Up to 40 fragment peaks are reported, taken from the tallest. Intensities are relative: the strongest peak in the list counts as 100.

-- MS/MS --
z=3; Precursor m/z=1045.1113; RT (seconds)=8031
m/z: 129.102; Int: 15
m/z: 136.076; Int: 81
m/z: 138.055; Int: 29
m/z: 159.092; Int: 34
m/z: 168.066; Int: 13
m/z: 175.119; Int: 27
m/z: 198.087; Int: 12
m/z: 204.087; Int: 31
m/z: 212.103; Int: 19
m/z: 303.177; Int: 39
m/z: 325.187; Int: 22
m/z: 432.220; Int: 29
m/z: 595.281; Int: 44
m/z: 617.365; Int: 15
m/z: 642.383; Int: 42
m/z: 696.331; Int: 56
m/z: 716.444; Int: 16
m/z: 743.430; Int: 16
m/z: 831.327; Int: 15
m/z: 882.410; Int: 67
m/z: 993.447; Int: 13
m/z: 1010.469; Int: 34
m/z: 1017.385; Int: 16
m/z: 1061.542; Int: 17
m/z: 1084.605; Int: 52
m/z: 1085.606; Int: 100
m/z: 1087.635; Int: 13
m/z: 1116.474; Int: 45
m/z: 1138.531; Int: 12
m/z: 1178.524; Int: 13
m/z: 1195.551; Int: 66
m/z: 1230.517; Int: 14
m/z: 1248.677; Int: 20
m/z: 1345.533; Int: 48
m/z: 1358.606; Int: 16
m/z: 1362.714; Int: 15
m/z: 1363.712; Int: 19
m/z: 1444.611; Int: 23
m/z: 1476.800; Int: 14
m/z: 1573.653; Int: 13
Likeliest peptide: ET[Formyl]WDDRWVNDVEDSYGQQWTYEQR - low, 50% or [Formyl]-ETWDDRWVNDVEDSYGQQWTYEQR - very low, 20%
Peaks accounted for (top candidate): imm(Y) at 136.076, y(6) at 882.410, y(9) at 1195.551, y(5) at 696.331, b(10) at 1345.533, b(8) at 1116.474, y(4) at 595.281, y(2) at 303.177, y(7) at 1010.469, imm(W) at 159.092, y(3) at 432.220, y(1) at 175.119, b(11) at 1444.611, y(10) at 1358.606, b(6) at 831.327, b(9) at 1230.517, b(12) at 1573.653, y(7)-NH3 at 993.447, y(9)-NH3 at 1178.524, y(8) at 1138.531

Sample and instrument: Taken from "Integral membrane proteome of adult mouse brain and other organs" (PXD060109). Sample: Mus musculus. Conditions of this sample: genotype: wild type; material: intestine; extract: integral membrane fraction (carbonate-extracted); time: adult. Digestion: trypsin.